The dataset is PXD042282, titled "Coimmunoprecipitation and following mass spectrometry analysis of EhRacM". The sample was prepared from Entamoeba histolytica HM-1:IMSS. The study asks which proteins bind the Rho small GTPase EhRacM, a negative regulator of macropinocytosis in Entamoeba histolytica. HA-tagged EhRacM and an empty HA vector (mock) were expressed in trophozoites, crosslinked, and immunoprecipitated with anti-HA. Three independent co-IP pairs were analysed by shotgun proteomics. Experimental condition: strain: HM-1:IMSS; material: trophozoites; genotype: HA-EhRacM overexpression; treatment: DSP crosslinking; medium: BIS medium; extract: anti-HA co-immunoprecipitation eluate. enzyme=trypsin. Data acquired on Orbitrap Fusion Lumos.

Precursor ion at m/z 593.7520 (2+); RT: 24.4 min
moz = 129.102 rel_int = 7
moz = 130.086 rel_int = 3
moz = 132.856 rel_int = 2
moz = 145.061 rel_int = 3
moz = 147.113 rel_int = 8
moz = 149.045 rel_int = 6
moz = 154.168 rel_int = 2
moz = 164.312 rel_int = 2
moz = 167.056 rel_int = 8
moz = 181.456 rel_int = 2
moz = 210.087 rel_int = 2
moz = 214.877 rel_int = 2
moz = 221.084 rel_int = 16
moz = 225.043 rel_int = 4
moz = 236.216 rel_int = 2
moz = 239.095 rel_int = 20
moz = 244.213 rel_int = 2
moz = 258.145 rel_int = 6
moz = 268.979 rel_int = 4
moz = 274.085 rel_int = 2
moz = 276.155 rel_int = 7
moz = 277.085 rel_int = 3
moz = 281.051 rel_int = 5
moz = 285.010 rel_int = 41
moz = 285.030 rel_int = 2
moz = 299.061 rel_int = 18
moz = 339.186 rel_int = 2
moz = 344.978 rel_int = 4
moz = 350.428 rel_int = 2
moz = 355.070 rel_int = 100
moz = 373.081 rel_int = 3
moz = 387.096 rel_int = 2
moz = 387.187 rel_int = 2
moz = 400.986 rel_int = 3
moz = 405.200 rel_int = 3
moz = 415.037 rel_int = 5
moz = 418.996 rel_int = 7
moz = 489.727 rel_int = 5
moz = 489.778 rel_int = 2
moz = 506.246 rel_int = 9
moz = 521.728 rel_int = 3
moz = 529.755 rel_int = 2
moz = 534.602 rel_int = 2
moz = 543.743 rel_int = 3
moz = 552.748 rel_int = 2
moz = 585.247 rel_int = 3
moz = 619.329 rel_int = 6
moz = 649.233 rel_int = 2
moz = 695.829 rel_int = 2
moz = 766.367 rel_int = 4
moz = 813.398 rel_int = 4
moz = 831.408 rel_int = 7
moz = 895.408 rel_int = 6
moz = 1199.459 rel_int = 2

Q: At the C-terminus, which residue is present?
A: Lysine, K.

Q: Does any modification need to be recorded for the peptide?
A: Yes, modified as follows: oxidation on M3 and oxidation on M5.

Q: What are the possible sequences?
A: GSM[+15.9949]EM[+15.9949]ITEEK, 99%

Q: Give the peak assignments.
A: [(506.25, "y4"), (147.11, "y1"), (129.10, "y1-H2O"), (831.41, "y7-CH4SO"), (276.16, "y2"), (258.15, "y2-H2O"), (895.41, "y7"), (619.33, "y5"), (489.73, "y8-CH4SO++"), (766.37, "y6"), (521.73, "y8++"), (130.09, "y1-NH3"), (405.20, "y3"), (145.06, "b2"), (387.19, "y3-H2O"), (274.09, "b3-H2O")]

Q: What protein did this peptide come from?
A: Kinase, PfkB family (EHI_157120, C4MAP6), residues 31 to 40.

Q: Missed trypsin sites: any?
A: Count: 0.

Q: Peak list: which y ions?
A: y1, y2, y3, y4, y5, y6, y7 and y8.

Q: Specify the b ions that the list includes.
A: b2.